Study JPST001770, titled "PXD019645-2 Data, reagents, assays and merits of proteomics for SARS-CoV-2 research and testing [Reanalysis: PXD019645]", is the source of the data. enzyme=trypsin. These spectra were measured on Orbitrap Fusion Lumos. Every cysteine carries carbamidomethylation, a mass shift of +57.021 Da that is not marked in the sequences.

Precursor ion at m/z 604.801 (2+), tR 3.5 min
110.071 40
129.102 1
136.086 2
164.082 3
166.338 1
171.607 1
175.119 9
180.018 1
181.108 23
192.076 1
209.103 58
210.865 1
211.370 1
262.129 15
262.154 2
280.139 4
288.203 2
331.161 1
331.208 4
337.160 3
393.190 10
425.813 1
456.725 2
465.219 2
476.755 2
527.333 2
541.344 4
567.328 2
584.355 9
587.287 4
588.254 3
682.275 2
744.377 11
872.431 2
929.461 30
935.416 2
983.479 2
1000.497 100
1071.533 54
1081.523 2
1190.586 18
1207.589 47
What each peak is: 110.071 = imm. H, 175.119 = y1, 181.108 = a2, 209.103 = b2, 262.129 = b3-H2O, 280.139 = b3, 331.208 = y3, 337.160 = b4, 456.725 = y9-NH3++, 465.219 = b5, 527.333 = y5, 567.328 = y6-NH3, 584.355 = y6, 682.275 = b7, 744.377 = y7, 872.431 = y8, 929.461 = y9, 935.416 = b10, 983.479 = y10-NH3, 1000.497 = y10, 1071.533 = y11
First choice: HAAGQCGPVGVR
Conf.: confident
Mods: only the fixed ones
Cleavages seen: 10 of 11
Neutral mass: 1207.587 Da
Order not shown by the fragments: P8-V9